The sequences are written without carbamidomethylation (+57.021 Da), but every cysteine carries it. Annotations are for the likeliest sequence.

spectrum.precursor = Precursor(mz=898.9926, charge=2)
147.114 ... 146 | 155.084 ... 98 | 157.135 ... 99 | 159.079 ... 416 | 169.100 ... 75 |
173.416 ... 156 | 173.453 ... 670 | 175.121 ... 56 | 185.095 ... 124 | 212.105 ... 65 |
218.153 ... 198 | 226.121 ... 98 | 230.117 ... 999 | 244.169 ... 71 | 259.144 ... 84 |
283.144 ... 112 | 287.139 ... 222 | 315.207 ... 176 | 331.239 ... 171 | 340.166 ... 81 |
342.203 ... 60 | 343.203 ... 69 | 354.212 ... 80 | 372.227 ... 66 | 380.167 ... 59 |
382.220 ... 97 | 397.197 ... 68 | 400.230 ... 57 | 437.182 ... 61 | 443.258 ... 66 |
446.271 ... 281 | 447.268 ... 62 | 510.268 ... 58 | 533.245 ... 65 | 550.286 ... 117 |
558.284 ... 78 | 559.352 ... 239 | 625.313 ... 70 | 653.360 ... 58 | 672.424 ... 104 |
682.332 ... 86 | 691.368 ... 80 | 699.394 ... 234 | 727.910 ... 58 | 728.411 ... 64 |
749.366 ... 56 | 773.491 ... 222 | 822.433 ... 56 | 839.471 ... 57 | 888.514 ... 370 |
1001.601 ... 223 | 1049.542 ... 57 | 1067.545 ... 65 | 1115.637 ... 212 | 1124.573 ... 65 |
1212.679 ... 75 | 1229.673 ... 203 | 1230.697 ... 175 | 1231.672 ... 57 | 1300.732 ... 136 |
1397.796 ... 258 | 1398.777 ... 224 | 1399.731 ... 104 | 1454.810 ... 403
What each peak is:
147.114,y1
155.084,internal-GP
159.079,b2
169.100,internal-PA
212.105,b3-H2O
218.153,y2
226.121,internal-GPA
230.117,b3
283.144,internal-PAN
315.207,a4
331.239,y3
340.166,internal-GPAN
343.203,b4
372.227,a5
382.220,b5-H2O
400.230,b5
443.258,internal-LDTL
446.271,y4
559.352,y5
699.394,y13²⁺
727.910,y14²⁺
728.411,y14²⁺ M+1
773.491,y7
839.471,y17-H2O²⁺
888.514,y8
1001.601,y9
1115.637,y10
1212.679,y11-NH3
1229.673,y11
1300.732,y12
1397.796,y13
1454.810,y14
Assignment: TGAIGPANNLDTLLDLAK, very strong, 99%
Formula: C78H133N21O27
Theoretical neutral mass: 1795.9680 Da
Mass error: +1.5 ppm
Bond coverage: 15 of 17
Source protein: Glycosyltransferase, group 1 family protein (HMPREF0397_1952, D5RFG7)
Location: 226-243
Species: Fusobacterium nucleatum
Neutral mass: 1795.971 Da
Cleavage: one end was not made by the enzyme
Order not shown by the fragments: T1-G2, T12-L13

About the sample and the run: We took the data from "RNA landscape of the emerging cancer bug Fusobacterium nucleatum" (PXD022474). Sample source (organism): Fusobacterium nucleatum subsp. nucleatum ATCC 23726. Sample conditions: strain: ATCC 23726. The digest was prepared with trypsin. Mass spectrometer: Orbitrap Fusion. Fragmentation method: HCD.